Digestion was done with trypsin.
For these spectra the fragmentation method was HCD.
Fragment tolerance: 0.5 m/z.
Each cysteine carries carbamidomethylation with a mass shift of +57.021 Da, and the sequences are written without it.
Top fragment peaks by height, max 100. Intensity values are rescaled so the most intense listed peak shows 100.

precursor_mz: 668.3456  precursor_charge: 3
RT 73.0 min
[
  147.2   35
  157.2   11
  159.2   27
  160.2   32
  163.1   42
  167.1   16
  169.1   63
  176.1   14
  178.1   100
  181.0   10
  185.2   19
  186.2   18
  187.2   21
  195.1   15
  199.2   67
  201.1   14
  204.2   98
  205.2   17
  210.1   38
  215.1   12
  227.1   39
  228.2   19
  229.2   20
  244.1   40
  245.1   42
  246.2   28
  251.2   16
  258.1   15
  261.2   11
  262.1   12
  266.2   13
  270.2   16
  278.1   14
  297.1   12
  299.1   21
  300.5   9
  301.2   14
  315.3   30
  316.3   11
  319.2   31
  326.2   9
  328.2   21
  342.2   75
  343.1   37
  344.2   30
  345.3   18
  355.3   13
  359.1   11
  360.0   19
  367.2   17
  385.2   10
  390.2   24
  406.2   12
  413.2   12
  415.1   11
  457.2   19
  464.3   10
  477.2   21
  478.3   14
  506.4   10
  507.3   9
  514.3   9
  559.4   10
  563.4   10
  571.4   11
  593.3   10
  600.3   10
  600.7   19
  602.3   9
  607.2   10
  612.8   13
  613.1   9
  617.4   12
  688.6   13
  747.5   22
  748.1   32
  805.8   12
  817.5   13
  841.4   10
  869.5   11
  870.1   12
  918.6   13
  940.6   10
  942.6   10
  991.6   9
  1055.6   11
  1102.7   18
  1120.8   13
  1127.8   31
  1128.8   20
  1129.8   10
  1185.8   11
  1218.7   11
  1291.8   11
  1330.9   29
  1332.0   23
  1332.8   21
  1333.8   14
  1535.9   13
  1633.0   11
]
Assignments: y1 +K 147.2; y2 +G 204.2; y3 +D 319.2; y3++ 160.2; y4 +A 390.2; y8 817.5; y10 +FR 1120.8; y12 +PL 1330.9; y13++ +Y 747.5; y15++ +ED 869.5; b2 +PA 169.1; b3 +P 266.2; y2-NH3 187.2; y3-H2O 301.2; y6-NH3 600.3; y10-H2O 1102.7; a4 367.2; y6 or y11++ 617.4; y12 M+1 1332.0
Sequence: PAPEDYPLFRTVNIADGK (98%)
Modified residues: none | Chemical formula: C91H139N23O28 | Theoretical neutral mass: 2002.0160 Da | Precursor mass error: -0.5 ppm | Intensity explained: 25% | Cleavages seen: 10 of 17 | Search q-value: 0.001 | Precursor neutral mass: 2002.015 Da | Stretches of unproven order: P1-A2, E4-D5, P7-L8, F9-R10, T11-I14